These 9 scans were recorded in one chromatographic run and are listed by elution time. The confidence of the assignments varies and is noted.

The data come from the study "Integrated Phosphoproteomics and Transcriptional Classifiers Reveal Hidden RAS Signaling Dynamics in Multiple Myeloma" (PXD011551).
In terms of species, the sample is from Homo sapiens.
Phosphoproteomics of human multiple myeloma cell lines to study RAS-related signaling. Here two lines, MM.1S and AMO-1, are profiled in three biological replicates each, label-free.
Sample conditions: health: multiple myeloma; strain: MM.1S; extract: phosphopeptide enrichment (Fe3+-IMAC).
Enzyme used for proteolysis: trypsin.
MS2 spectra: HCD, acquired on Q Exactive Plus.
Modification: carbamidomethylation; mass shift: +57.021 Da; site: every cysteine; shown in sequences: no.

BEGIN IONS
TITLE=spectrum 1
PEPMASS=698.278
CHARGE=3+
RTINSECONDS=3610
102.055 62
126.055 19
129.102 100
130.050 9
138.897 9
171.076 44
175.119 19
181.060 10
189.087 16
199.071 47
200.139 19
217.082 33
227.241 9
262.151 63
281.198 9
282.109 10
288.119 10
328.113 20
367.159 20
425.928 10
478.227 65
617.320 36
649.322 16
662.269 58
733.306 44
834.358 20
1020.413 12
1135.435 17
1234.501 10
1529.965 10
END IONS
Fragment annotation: 102.055 [a1], 175.119 [y1], 189.087 [a2], 199.071 [b2-H2O], 200.139 [int AK], 217.082 [b2], 262.151 [y2], 288.119 [int SEA], 328.113 [b3-H2O], 367.159 [y7-H3PO4++], 478.227 [y4], 662.269 [y6-H3PO4], 733.306 [y7-H3PO4], 834.358 [y8-H3PO4], 1020.413 [y10-H3PO4], 1135.435 [y11-H3PO4], 1234.501 [y12-H3PO4]
Best match: ESESEAKVDGETAS[+79.9663]DSESR (99%)
Monoisotopic mass: 2091.8117 Da
Matched intensity: 65%
Protein: Phosphatidate cytidylyltransferase 2 (CDS2, O95674)
Organism: Homo sapiens
Stretches of unproven order: E1-S2, E3-D15, S16-E17

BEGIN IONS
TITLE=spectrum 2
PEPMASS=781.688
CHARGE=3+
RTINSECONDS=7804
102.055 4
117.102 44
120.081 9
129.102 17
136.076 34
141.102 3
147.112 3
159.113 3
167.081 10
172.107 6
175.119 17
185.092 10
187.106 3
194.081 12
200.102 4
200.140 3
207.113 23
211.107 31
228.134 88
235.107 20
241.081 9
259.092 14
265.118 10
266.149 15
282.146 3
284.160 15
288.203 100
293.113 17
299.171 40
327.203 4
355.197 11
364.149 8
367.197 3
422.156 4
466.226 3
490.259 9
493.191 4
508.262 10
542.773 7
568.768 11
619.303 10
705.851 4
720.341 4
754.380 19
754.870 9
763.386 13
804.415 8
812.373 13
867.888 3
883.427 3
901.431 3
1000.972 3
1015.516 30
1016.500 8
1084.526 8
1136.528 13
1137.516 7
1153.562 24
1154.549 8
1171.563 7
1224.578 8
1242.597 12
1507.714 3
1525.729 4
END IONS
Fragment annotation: 102.055 [Imm-E], 136.076 [Imm-Y], 159.113 [int SV-CO], 167.081 [int PS-H2O], 172.107 [int QA-CO], 175.119 [y1], 185.092 [int PS], 187.106 [int SV], 200.102 [int QA], 200.140 [a2], 207.113 [int AY-CO], 211.107 [b2-NH3], 228.134 [b2], 235.107 [int AY], 241.081 [int EE-H2O], 259.092 [int EE], 265.118 [int YE-CO], 266.149 [int PSV-H2O], 282.146 [b3-NH3], 284.160 [int PSV], 288.203 [y2], 293.113 [int YE], 299.171 [b3], 355.197 [int PSVA], 364.149 [int AYE], 422.156 [int YEE], 490.259 [y4], 493.191 [int AYEE], 508.262 [y9++], 542.773 [y10-H3PO4++], 619.303 [y5], 763.386 [y15-H3PO4++], 804.415 [y7], 812.373 [y15++], 867.888 [y16-H2O++], 901.431 [y8-NH3], 1015.516 [y9], 1171.563 [y11-H3PO4], 1242.597 [y12-H3PO4]
Best match: VQAYEEPSVASS[+79.9663]PNGKESDLR (99%)
Monoisotopic mass: 2342.0427 Da
Matched intensity: 73%
Protein: Ribonucleases P/MRP protein subunit POP1 (POP1, Q99575)
Organism: Homo sapiens
Stretches of unproven order: V1-Q2, Y4-E6, P7-S12, P13-N14, G15-K16, S18-D19

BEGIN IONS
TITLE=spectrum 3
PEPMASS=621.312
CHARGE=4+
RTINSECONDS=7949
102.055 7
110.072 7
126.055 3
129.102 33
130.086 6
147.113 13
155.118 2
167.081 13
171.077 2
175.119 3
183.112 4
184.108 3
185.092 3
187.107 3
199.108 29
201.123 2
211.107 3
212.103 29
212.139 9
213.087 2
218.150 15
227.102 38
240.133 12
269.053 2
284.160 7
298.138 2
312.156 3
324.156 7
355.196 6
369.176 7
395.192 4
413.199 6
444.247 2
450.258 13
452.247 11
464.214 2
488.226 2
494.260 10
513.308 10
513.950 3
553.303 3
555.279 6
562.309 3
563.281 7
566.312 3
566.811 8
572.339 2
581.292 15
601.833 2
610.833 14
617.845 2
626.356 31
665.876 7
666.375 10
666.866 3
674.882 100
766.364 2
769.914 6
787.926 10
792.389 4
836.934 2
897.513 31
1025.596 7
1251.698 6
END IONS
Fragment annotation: 102.055 [Imm-E], 129.102 [y1-H2O], 130.086 [y1-NH3], 147.113 [y1], 167.081 [int SP-H2O], 171.077 [b2-H3PO4], 184.108 [int PN-CO], 185.092 [int SP], 187.107 [int VS], 199.108 [int TP], 201.123 [y2-NH3], 212.103 [int PN], 218.150 [y2], 227.102 [int PE], 269.053 [b2], 284.160 [b3-H3PO4], 298.138 [int PEA], 324.156 [int PEP], 355.196 [int PEK], 413.199 [b4-H3PO4], 444.247 [y4], 450.258 [y12+++], 452.247 [int PPEK], 513.308 [y9++], 617.845 [y11-NH3++], 626.356 [y11++], 665.876 [y12-H2O++], 666.375 [y12-NH3++], 674.882 [y12++], 787.926 [y14++], 897.513 [y8], 1251.698 [y11]
Best match: TS[+79.9663]LEVSPNPEPPEKPVRTPEAK (80%) / T[+79.9663]SLEVSPNPEPPEKPVRTPEAK (10%) / TSLEVS[+79.9663]PNPEPPEKPVRTPEAK (10%)
The doubt is over which residue is modified.
Protein: Bridging integrator 2 (BIN2, Q9UBW5)
Organism: Homo sapiens

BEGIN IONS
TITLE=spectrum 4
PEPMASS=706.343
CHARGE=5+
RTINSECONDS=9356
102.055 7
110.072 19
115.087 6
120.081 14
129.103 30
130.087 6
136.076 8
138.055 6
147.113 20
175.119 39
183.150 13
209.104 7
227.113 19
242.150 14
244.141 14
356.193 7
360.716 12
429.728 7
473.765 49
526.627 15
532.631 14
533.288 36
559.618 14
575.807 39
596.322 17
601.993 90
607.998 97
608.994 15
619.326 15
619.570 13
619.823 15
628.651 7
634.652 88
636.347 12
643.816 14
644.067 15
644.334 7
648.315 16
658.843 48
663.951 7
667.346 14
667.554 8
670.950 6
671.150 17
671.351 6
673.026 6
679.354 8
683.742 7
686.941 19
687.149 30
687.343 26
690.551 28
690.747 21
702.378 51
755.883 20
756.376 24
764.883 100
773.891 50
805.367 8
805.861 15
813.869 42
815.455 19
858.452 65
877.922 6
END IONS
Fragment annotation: 102.055 [Imm-E], 110.072 [Imm-H], 175.119 [y1], 227.113 [b2-NH3], 244.141 [b2], 429.728 [y7++], 533.288 [y4], 575.807 [b10++], 634.652 [y15+++], 648.315 [y5], 658.843 [b12-H3PO4++], 687.343 [y11-H2O++], 764.883 [b14-H3PO4++], 805.367 [b14-NH3++], 813.869 [b14++], 858.452 [y7], 877.922 [b16-H3PO4++]
Best match: SRSPITTNHRPS[+79.9663]PDPEQRPLRS[+79.9663]PLDNMIR (50%) / SRS[+79.9663]PITTNHRPSPDPEQRPLRS[+79.9663]PLDNMIR (30%)
The doubt is over which residue is modified.

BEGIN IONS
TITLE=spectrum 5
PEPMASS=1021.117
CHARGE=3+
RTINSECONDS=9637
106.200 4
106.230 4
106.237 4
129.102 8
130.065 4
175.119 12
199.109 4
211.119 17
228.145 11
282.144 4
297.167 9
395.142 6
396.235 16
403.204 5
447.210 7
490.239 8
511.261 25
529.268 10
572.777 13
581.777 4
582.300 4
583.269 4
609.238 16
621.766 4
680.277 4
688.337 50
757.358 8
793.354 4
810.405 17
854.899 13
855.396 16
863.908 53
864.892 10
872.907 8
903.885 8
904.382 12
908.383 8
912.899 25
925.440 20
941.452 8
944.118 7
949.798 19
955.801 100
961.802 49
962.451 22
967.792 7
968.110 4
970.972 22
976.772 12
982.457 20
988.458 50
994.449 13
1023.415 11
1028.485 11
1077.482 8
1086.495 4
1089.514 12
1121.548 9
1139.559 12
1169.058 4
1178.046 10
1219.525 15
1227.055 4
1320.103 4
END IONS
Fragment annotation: 175.119 [y1], 199.109 [int TP], 211.119 [b2-NH3], 228.145 [b2], 282.144 [int PPS], 297.167 [b3-H3PO4], 395.142 [b3], 396.235 [b4-H3PO4], 403.204 [y4], 490.239 [y5], 511.261 [b5-H3PO4], 572.777 [y12-H3PO4++], 582.300 [b6-H3PO4], 583.269 [int PPSTAE], 609.238 [b5], 621.766 [y12++], 680.277 [b6], 688.337 [y7], 757.358 [y8-H3PO4], 793.354 [b7], 810.405 [b8-H3PO4], 863.908 [y18-H3PO4++], 903.885 [y18-H2O++], 904.382 [y18-NH3++], 908.383 [b8], 912.899 [y18++], 925.440 [b9-H3PO4], 970.972 [y20-H3PO4++], 988.458 [prec-H3PO4+++], 1023.415 [b9], 1028.485 [y21-H3PO4++], 1077.482 [y21++], 1139.559 [b11-H3PO4], 1219.525 [b11-H2O], 1227.055 [y24++]
Best match: ARS[+79.9663]VDALDDLTPPSTAESGSRS[+79.9663]PTSNGGR (90%)
Monoisotopic mass: 3060.3187 Da
Matched intensity: 56%
Protein: Lipolysis-stimulated lipoprotein receptor (LSR, Q86X29)
Organism: Homo sapiens
Stretches of unproven order: A1-R2, V4-D5, L10-T11, P12-E17, S18-S22, P23-T24, N26-G28

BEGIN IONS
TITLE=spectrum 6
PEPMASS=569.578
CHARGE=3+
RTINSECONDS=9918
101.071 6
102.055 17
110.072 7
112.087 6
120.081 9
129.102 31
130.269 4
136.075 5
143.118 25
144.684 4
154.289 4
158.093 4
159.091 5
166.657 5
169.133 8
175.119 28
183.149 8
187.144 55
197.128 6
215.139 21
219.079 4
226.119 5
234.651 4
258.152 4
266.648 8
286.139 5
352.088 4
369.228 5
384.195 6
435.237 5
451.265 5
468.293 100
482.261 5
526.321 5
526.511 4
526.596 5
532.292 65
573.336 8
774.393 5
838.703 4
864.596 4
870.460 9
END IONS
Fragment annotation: 112.087 [Imm-R-NH3], 158.093 [y1-NH3], 175.119 [y1], 187.144 [a2], 197.128 [b2-H2O], 215.139 [b2], 234.651 [y4-CH4SO++], 266.648 [y4++], 435.237 [y3], 468.293 [y4-CH4SO], 532.292 [y4]
Best match: TIS[+79.9663]PS[+79.9663]TSNNIPLM[+15.9949]R (25%) / TIS[+79.9663]PSTS[+79.9663]NNIPLM[+15.9949]R (25%) / TIS[+79.9663]PST[+79.9663]SNNIPLM[+15.9949]R (15%) / TISPS[+79.9663]TS[+79.9663]NNIPLM[+15.9949]R (10%)
The doubt is over which residue is modified.

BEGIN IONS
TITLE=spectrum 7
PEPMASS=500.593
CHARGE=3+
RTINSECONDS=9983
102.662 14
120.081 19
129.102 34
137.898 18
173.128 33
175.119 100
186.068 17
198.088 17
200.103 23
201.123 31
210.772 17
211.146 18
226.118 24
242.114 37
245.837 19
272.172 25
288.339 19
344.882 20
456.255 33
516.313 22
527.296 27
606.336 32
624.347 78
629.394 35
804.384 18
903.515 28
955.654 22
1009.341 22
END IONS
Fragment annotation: 173.128 [int SL-CO], 175.119 [y1], 200.103 [b2], 201.123 [int SL], 272.172 [y2], 456.255 [y4], 527.296 [y5], 606.336 [y6-H2O], 624.347 [y6]
Best match: AQSLVIS[+79.9663]PPAPSPR (95%)
Monoisotopic mass: 1498.7545 Da
Matched intensity: 48%
Protein: Proliferation marker protein Ki-67 (MKI67, P46013)
Organism: Homo sapiens
Stretches of unproven order: A1-Q2, S3-P8, P11-S12

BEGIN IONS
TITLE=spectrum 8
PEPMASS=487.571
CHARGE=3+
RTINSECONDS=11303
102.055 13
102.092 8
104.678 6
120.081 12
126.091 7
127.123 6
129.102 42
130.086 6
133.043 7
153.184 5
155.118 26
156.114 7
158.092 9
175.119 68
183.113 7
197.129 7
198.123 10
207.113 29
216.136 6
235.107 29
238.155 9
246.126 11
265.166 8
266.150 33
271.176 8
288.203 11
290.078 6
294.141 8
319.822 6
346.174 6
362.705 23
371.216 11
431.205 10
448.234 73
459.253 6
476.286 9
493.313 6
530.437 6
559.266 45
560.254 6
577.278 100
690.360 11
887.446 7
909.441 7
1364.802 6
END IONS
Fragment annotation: 102.055 [Imm-E], 120.081 [Imm-F], 133.043 [Imm-C(cam)], 158.092 [y1-NH3], 175.119 [y1], 198.123 [b2-H2O], 207.113 [int SF-CO], 216.136 [b2], 235.107 [int SF], 271.176 [y2-NH3], 288.203 [y2], 290.078 [int EC], 346.174 [b3-NH3], 431.205 [y3-NH3], 448.234 [y3], 476.286 [b4], 559.266 [y4-H2O], 560.254 [y4-NH3], 577.278 [y4], 690.360 [y5], 887.446 [y7-H3PO4]
Best match: KSFLQS[+79.9663]LECLR (99%)
Monoisotopic mass: 1459.6895 Da
Matched intensity: 64%
Protein: Uncharacterized protein C11orf96 (C11orf96, Q7Z7L8)
Organism: Homo sapiens
Stretches of unproven order: K1-S2, F3-L4, Q5-S6

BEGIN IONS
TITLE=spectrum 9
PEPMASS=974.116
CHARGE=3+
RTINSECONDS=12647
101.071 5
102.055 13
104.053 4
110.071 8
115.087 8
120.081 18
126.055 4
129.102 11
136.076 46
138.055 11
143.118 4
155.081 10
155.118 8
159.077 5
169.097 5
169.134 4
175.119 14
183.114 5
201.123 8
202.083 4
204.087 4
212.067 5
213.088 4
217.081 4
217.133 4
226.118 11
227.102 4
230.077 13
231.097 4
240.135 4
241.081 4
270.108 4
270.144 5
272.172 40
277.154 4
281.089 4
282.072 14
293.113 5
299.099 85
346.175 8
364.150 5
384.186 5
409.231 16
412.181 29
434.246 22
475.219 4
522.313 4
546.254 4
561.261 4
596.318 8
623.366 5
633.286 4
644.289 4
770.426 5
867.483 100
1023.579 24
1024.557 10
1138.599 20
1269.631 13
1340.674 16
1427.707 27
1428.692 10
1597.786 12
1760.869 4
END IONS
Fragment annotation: 102.055 [Imm-E], 104.053 [Imm-M], 110.071 [Imm-H], 120.081 [Imm-F], 136.076 [Imm-Y], 159.077 [int AS], 175.119 [y1], 183.114 [int SL-H2O], 201.123 [int SL], 202.083 [a2], 212.067 [b2-H2O], 230.077 [b2], 272.172 [y2], 277.154 [int IY], 281.089 [int S[+79.9663]I], 293.113 [int YE], 299.099 [b3-H3PO4], 346.175 [int PFT], 364.150 [int YEA], 409.231 [y3], 412.181 [b4-H3PO4], 434.246 [y7++], 522.313 [y4], 596.318 [int PFTLH], 623.366 [y5], 770.426 [y6], 867.483 [y7], 1023.579 [y9], 1138.599 [y10], 1269.631 [y11], 1340.674 [y12], 1427.707 [y13], 1760.869 [y16]
Best match: NDS[+79.9663]IYEASSLYGISAMDGVPFTLHPR (60%) / NDSIYEAS[+79.9663]SLYGISAMDGVPFTLHPR (15%) / NDSIYEASS[+79.9663]LYGISAMDGVPFTLHPR (15%)
The doubt is over which residue is modified.
Protein: Multivesicular body subunit 12A (MVB12A, Q96EY5)
Organism: Homo sapiens